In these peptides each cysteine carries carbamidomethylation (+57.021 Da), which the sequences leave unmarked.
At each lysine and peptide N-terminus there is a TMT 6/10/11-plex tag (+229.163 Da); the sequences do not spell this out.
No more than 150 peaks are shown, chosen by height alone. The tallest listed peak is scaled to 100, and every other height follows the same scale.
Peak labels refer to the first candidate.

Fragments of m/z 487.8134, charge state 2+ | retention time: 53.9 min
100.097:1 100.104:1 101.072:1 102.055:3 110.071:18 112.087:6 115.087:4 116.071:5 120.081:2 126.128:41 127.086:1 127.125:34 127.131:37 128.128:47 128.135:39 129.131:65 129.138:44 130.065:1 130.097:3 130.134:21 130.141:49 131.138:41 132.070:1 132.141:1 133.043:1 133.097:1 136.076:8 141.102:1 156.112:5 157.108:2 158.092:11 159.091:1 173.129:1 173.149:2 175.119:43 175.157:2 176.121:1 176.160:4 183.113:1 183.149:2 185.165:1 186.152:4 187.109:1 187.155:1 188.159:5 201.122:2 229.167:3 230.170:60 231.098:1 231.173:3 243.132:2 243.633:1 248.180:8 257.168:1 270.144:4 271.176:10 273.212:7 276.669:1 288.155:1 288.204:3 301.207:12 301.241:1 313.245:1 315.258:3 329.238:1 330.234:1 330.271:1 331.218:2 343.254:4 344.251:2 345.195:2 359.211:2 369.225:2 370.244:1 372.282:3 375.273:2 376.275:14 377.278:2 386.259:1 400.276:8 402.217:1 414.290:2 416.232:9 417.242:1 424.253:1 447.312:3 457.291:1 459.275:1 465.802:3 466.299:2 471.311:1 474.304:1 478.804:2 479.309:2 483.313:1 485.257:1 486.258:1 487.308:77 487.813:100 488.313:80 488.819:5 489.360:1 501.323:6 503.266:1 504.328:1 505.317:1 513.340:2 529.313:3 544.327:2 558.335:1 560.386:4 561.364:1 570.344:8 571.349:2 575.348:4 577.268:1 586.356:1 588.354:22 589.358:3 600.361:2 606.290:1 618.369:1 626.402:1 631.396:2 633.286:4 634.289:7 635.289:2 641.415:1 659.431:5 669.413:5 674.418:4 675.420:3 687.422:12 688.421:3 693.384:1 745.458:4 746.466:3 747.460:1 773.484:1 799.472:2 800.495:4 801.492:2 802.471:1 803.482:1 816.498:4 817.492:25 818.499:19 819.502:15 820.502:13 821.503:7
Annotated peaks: 175.119 = y1 +R, 288.204 = y2 +L, 474.304 = y4 +SV, 575.348 = y5 +T, 674.418 = y6 +V, 301.207 = b1 +A, 400.276 = b2 +V, 501.323 = b3 +T, 588.354 = b4 +S, 687.422 = b5 +V, 157.108 = y1-H2O, 158.092 = y1-NH3, 271.176 = y2-NH3, 370.244 = y3-NH3, 483.313 = b3-H2O, 570.344 = b4-H2O, 669.413 = b5-H2O, 273.212 = a1, 372.282 = a2, 659.431 = a5, 478.804 = p-H2O^2, 487.813 = p^2, 270.144 = int. VTS-H2O, 288.155 = int. VTS, 112.087 = R-NH3 immonium, 230.170 = intact tag, 126.128 = reporter ion, 127.125 = reporter ion, 127.131 = reporter ion, 128.128 = reporter ion, 128.135 = reporter ion, 129.131 = reporter ion, 129.138 = reporter ion, 130.134 = reporter ion, 130.141 = reporter ion, 131.138 = reporter ion, 132.141 = reporter ion iso1, 176.121 = y1 iso1, 231.173 = intact tag iso1, 479.309 = p-H2O^2 iso1, 488.313 = p^2 iso1, 488.819 = p^2 iso2, 571.349 = b4-H2O iso1, 589.358 = b4 iso1, 675.420 = y6 iso1, 688.421 = b5 iso1
Best candidate: AVTSVLR [very high, 99%]
Mods: only the fixed ones
Molecular formula: C40[13C]4H80N11[15N]O12
Share of listed intensity explained: 69%
Measured neutral mass: 973.612 Da
Peptide ends: one end was not made by the enzyme

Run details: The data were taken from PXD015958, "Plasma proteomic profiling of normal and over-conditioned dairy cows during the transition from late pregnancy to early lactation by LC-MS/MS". The specimen is from Bos taurus. Experimental condition: strain: Holstein; material: blood plasma. The protein sample was treated with trypsin for digestion. For these measurements the instrument was Q Exactive Plus.